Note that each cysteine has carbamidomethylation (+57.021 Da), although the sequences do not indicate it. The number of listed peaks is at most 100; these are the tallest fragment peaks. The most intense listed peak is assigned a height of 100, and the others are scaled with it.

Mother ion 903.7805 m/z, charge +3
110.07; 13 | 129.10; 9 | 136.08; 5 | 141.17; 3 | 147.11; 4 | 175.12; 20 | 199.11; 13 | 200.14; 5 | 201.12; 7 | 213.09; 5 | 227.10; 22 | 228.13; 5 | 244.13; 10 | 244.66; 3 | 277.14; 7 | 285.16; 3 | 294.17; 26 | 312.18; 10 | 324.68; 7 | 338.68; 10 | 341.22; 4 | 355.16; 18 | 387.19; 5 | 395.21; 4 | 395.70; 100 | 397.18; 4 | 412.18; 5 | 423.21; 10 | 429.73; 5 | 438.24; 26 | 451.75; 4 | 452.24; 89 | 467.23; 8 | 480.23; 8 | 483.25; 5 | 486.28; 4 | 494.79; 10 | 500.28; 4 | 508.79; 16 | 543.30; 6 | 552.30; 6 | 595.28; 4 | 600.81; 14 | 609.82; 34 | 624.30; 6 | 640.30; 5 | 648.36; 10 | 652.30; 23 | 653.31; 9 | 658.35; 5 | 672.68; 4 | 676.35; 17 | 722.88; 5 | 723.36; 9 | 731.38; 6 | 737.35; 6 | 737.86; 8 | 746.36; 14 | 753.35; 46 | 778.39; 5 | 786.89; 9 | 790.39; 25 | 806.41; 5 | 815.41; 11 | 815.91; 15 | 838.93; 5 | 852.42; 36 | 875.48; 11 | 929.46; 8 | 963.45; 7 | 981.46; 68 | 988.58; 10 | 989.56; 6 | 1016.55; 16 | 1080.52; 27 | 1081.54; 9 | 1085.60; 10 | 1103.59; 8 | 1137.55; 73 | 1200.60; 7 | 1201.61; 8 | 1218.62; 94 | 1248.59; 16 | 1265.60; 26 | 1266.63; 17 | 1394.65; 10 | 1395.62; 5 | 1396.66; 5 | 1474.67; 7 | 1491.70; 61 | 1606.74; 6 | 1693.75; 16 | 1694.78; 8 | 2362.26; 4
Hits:
* HRQ(+0.98)GPVNLLSDPEQGVEVTGQYER, 99%
Theoretical neutral mass: 2708.3154 Da; Precursor mass error: +1.6 ppm; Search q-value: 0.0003; Protein match: Inter-alpha-trypsin inhibitor heavy chain H4 (ITIH4, Q14624); Organism: Homo sapiens; Measured neutral mass: 2708.320 Da; Order taken from the database: H1-R2, P5-V6, Y22-E23
Interpreted peaks: immonium H 110.07, immonium Y 136.08, y1 175.12, internal-PE-CO 199.11, internal-NL-CO 200.14, internal-LS 201.12, internal-DP 213.09, internal-PE 227.10, internal-NL 228.13, b2-NH3 277.14, b2 294.17, b6++ 338.68, internal-NLL 341.22, internal-PEQ 355.16, b7-NH3++ 387.19, a3 395.21, b7++ 395.70, internal-PEQG 412.18, b3 423.21, b8++ 452.24, y3 467.23, b4 480.23, b9-NH3++ 500.28, b9++ 508.79, b10-H2O++ 543.30, b10++ 552.30, y4 595.28, b11-H2O++ 600.81, b11++ 609.82, y11-H2O++ 624.30, a6 648.36, y5 652.30, b6 676.35, y13-H2O++ 737.35, y13-H2O++ 13C 737.86, y13++ 746.36, y6 753.35, b14++ 786.89, b7 790.39, b15++ 815.41, b15++ 13C 815.91, y7 852.42, b17++ 929.46, y8-H2O 963.45, y8 981.46, b9 1016.55, y9 1080.52, b10-H2O 1085.60, b10 1103.59, y10 1137.55, b11-H2O 1200.60, b11-NH3 1201.61, b11 1218.62, y11-NH3 1248.59, y11 1265.60, y12 1394.65, y13-NH3 1474.67, y13 1491.70, y14 1606.74, y15 1693.75

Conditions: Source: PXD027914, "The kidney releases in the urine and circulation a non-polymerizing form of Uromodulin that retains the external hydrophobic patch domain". organism=Homo sapiens. Protein digestion was performed with trypsin. The fragments were produced by HCD.